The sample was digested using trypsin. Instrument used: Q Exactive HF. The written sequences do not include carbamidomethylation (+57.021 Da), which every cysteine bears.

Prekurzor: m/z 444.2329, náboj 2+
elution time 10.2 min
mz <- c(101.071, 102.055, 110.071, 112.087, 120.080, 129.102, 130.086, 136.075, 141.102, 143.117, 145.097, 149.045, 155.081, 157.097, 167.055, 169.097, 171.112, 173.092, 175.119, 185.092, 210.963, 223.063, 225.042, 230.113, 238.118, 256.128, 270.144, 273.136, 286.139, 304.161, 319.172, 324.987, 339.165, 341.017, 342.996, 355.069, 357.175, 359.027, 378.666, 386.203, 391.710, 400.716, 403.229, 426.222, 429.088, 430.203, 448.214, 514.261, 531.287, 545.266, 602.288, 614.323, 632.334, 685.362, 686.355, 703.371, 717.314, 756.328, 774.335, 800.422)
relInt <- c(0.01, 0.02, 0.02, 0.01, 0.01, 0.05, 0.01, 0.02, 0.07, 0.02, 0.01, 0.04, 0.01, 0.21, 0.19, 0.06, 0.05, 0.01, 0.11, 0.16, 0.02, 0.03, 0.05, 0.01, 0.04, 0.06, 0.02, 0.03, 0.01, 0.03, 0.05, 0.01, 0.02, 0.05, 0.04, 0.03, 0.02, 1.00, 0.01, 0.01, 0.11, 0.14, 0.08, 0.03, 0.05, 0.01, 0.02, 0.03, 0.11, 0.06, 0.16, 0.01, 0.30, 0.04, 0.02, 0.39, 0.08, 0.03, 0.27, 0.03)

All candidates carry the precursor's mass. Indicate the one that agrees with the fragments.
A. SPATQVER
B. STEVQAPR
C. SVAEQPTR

It's A: SPATQVER. How many b and y ions match? 11 for A, 4 for B and 3 for C.

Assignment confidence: confident, 99%
Labelled peaks: y6 at 703.371 | y5 at 632.334 | a2 at 157.097 | b2 at 185.092 | y7(2+) at 400.716 | y4 at 531.287 | y7-18(2+) at 391.710 | y1 at 175.119 | y3 at 403.229 | PA-28 internal at 141.102 | PA internal at 169.097 | b3 at 256.128 | y6-18 at 685.362 | b3-18 at 238.118 | y7 at 800.422 | y4-17 at 514.261 | y2 at 304.161 | b4 at 357.175 | E immonium at 102.055 | PAT internal at 270.144 | b4-18 at 339.165 | TQ internal at 230.113 | AT-18 internal at 155.081 | y5-18 at 614.323 | AT internal at 173.092 | Q immonium at 101.071 | R-17 immonium at 112.087 | AT-28 internal at 145.097 | y3-17 at 386.203